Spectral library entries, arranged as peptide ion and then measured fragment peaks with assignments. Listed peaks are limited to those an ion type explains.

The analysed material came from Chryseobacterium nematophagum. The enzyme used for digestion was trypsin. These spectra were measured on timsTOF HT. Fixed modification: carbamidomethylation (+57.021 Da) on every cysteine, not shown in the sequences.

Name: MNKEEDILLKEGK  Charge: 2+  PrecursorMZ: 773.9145
<peaks>
461.272(2.3) y4
574.360(1.8) y5
651.378(4.2) y11^2+
687.444(5.3) y6
708.394(3.0) y12^2+
747.296(2.7) b6
800.531(2.1) y7
860.376(2.5) b7
1044.599(2.3) y9
1173.629(3.3) y10
1301.731(6.0) y11
1415.757(3.4) y12
1546.815(100.0) parent
</peaks>
Confidence: confident

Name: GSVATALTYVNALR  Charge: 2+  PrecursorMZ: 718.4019
<peaks>
315.165(6.2) b4
398.204(10.9) b5-H2O
469.241(19.3) b6-H2O
473.282(7.4) y4
487.249(3.3) b6
572.350(19.9) y5
582.324(12.0) b7-H2O
683.379(4.7) b8-H2O
709.397(8.1) parent-H2O^2+
735.416(61.2) y6
818.454(3.6) y7-H2O
836.462(95.2) y7
949.548(100.0) y8
1020.587(60.7) y9
1121.631(49.6) y10
1174.660(8.7) y11-H2O
1192.669(16.4) y11
</peaks>
Confidence: confident

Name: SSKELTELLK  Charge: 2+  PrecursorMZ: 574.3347
<peaks>
432.211(11.5) b4
473.224(4.6) internal ELTE
603.373(22.9) y5
716.460(15.6) y6
775.380(9.9) b7
827.490(6.4) y7-H2O
845.496(45.6) y7
888.468(12.1) b8
956.568(12.6) y8-NH3
973.595(27.2) y8
1147.660(100.0) parent
</peaks>
Confidence: confident